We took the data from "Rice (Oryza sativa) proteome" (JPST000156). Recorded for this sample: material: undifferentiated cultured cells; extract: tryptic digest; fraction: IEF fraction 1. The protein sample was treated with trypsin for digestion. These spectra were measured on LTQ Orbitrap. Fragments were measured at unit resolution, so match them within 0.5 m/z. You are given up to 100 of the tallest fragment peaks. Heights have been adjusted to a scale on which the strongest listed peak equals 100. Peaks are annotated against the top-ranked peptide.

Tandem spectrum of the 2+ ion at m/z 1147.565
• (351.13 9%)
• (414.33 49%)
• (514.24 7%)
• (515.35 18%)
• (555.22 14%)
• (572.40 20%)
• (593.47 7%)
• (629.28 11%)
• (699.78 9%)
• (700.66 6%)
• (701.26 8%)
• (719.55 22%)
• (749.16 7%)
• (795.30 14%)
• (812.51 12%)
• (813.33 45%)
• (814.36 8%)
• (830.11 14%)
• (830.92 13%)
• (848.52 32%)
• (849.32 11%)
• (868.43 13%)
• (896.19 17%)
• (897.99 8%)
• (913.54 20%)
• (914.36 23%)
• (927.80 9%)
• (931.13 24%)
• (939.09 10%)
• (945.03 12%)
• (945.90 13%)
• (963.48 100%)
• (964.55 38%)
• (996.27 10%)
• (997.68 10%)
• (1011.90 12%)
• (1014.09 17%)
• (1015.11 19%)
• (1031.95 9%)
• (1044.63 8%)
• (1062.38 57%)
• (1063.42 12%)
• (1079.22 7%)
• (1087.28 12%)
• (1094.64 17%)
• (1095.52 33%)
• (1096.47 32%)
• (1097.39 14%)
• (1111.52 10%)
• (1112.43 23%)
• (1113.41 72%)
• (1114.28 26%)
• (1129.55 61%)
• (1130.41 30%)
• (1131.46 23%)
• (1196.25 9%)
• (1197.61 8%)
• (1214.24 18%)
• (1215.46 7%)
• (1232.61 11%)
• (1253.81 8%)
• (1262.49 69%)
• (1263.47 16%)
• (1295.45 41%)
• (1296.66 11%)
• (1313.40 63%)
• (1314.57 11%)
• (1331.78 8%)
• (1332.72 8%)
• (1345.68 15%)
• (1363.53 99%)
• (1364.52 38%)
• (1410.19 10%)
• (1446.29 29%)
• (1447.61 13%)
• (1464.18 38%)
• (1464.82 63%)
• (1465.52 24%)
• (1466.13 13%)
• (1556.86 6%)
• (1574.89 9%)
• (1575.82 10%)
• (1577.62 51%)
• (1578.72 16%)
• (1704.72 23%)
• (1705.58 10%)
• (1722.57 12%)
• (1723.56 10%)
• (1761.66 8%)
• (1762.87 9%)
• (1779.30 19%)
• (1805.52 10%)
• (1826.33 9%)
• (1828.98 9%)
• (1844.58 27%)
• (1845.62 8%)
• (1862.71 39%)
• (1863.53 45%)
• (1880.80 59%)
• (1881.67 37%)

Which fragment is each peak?
414.33 -> y4, 515.35 -> y5 +T, 572.40 -> y6 +G, 719.55 -> y7 +F, 848.52 -> y8 +E, 963.48 -> y9 +D, 1062.38 -> y10 +V, 1262.49 -> y12 +VT, 1363.53 -> y13 +T, 1464.82 -> y14 +T, 1577.62 -> y15 +L, 830.11 -> b8, 931.13 -> b9 +T, 1232.61 -> b12 +TVT, 1575.82 -> b15 +VDE, 1722.57 -> b16 +F, 1880.80 -> b18 +GT, 555.22 -> y6-17, 701.26 -> y7-18, 1345.68 -> y13-18, 1447.61 -> y14-17, 813.33 -> b8-17, 914.36 -> b9-17, 1113.41 -> b11-18, 1704.72 -> b16-18, 1761.66 -> b17-18, 1862.71 -> b18-18, 814.36 -> b8-17 M+1, 849.32 -> y8 M+1, 964.55 -> y9 M+1, 1063.42 -> y10 M+1, 1114.28 -> b11-18 M+1, 1263.47 -> y12 M+1, 1364.52 -> y13 M+1, 1578.72 -> y15 M+1, 1705.58 -> b16-18 M+1, 1723.56 -> b16 M+1, 1863.53 -> b18-18 M+1, 1881.67 -> b18 M+1

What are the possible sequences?
ANSESDLLTTVTVDEFGTPGLK
Assignment confidence: confident, 99%

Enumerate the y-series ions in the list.
y4, y5, y6, y7, y8, y9, y10, y12, y13, y14 and y15.

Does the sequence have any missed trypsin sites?
Zero missed sites.

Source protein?
Mitochondrial outer membrane protein porin 3 (VDAC3, Q7F4F8), residues 69 to 90.